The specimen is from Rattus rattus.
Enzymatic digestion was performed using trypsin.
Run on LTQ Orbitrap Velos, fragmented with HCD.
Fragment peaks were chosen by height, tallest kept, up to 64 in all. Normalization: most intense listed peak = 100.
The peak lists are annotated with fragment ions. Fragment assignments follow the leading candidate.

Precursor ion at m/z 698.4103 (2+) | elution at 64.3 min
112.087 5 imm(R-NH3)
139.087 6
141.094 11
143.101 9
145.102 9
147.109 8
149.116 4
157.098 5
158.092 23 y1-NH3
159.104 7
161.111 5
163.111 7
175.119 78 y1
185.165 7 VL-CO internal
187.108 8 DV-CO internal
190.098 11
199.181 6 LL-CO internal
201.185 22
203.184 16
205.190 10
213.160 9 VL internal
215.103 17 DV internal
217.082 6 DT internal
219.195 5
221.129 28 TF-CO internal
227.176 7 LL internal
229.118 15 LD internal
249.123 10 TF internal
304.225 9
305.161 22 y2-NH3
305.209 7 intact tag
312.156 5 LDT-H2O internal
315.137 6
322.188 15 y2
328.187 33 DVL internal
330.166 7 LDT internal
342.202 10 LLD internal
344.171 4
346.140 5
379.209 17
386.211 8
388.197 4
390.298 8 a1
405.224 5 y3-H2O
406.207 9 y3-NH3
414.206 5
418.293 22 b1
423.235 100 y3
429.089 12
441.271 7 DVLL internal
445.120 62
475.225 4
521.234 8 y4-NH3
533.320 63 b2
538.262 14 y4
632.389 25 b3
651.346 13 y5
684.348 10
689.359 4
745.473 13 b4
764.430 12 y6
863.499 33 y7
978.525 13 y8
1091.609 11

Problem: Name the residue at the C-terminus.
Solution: Residue: arginine (R).

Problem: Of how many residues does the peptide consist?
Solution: Peptide length = 9 residues.

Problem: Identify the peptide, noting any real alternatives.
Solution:
1. [+304.2054]-IDVLLDTFR	0.99